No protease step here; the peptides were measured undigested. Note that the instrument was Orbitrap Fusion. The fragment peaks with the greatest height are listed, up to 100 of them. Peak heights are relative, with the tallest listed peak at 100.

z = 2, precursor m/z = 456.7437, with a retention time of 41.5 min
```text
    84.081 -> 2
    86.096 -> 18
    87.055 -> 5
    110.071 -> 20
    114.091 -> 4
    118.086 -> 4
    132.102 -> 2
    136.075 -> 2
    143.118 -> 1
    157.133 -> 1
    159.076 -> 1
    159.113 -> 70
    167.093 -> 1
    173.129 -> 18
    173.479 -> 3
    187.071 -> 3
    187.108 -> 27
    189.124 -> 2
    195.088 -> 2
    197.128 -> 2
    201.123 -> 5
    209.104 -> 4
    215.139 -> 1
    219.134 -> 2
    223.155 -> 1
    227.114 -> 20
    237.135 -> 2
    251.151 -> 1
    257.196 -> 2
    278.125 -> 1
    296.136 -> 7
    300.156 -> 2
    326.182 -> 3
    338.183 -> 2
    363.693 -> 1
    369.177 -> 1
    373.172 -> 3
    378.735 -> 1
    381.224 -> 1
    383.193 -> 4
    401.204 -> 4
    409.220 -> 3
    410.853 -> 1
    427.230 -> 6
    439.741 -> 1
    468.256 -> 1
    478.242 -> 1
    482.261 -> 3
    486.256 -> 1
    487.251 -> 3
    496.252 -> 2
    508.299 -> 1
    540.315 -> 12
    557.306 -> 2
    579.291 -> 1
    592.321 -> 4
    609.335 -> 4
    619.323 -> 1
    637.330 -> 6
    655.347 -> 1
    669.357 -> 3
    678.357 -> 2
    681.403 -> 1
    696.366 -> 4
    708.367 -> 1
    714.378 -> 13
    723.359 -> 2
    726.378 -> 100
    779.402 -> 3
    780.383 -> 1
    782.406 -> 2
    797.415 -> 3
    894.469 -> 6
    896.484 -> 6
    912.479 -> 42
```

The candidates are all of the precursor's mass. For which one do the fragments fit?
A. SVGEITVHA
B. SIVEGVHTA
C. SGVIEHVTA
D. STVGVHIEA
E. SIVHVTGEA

A
Matching the b and y ions to the spectrum gives 10 for A, 3 for B, 3 for C, 0 for D and 1 for E.

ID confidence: 0.99
Assignments:
227.114 → y2
326.182 → y3
427.230 → y4
540.315 → y5
669.357 → y6
726.378 → y7
363.693 → y7^2+
187.108 → b2
373.172 → b4
486.256 → b5
209.104 → y2-H2O
409.220 → y4-H2O
708.367 → y7-H2O
159.113 → a2
912.479 → precursor
159.076 → internal GE-CO
173.129 → internal TV-CO
187.071 → internal GE
197.128 → internal IT-H2O
201.123 → internal TV
215.139 → internal IT
237.135 → internal VH
300.156 → internal GEI
338.183 → internal TVH
401.204 → internal GEIT
86.096 → imm L/I
110.071 → imm H